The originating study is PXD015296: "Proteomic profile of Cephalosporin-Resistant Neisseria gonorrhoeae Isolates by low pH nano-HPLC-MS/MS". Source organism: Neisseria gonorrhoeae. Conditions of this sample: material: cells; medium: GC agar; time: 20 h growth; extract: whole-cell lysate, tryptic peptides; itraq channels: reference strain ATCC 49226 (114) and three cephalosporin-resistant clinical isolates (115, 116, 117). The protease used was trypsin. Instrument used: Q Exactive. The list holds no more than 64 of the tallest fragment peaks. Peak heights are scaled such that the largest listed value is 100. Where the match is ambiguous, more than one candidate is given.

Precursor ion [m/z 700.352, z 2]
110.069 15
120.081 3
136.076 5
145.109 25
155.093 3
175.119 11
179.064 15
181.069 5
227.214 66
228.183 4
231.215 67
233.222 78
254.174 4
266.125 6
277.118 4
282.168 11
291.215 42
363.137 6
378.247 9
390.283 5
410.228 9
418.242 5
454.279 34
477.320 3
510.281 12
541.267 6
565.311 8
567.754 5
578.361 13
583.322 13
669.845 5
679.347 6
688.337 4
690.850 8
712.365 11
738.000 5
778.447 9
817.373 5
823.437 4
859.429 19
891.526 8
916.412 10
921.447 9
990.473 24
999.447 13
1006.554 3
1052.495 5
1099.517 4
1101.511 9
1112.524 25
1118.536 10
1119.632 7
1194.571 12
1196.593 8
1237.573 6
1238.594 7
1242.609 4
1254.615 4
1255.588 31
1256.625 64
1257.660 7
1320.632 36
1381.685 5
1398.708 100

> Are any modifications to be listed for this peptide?
Yes. Modification list: an iTRAQ 4-plex tag on the N-terminus and an iTRAQ 4-plex tag on K8.

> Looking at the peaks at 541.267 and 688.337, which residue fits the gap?
The spacing of 147.070 matches phenylalanine (F), whose residue mass is 147.068.

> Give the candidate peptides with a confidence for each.
[+144.1021]-HQMFEEYK[+144.1021], 99%

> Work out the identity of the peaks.
imm. H	110.069
imm. F	120.081
imm. Y	136.076
cleaved tag	145.109
a_1	254.174
b_1	282.168
y_1	291.215
b_2	410.228
y_2	454.279
b_3	541.267
y_3-H2O	565.311
y_3	583.322
b_4	688.337
y_4	712.365
b_5	817.373
y_5	859.429
y_6	990.473
y_7-NH3	1101.511
y_7	1118.536
Likely interfering peptide: [+144.1021]-HLDLAESTVK[+144.1021] (2+), giving y_2 390.283, b_3 510.281, y_4 578.361, y_6 778.447, y_7 891.526, y_8 1006.554